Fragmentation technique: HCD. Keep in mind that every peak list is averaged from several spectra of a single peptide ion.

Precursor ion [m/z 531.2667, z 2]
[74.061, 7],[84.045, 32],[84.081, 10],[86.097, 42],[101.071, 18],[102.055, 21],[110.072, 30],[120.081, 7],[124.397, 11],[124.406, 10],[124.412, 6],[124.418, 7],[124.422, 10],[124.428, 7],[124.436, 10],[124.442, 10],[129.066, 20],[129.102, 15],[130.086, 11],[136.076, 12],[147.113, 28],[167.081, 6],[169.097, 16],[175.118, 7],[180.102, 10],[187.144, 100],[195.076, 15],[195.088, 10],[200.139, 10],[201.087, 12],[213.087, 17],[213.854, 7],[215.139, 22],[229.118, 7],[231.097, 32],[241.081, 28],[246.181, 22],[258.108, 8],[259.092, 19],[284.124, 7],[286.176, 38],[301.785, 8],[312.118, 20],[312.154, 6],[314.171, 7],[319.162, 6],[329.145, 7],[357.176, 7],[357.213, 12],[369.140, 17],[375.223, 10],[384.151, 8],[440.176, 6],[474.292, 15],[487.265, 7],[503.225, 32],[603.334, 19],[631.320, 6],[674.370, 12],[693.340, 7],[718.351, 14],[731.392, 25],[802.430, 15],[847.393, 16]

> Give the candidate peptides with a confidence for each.
#1 TLESSGPGWK - 99%

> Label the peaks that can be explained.
ion	m/z
y1	147.113
y4	487.265
y6	631.320
y7	718.351
y8	847.393
b2	215.139
y1-H2O	129.102
y1-NH3	130.086
a1	74.061
a2	187.144
int(SSGP)	329.145
imm(E-H2O)	84.045
imm(K-NH3)	84.081
imm(L/I)	86.097
imm(E)	102.055

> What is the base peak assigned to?
The peak at m/z 187.144 is assigned to a2, which represents the first 2 residues (TL), charge 1+, minus CO.

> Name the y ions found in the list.
y1, y4, y6, y7 and y8.

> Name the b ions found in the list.
b2.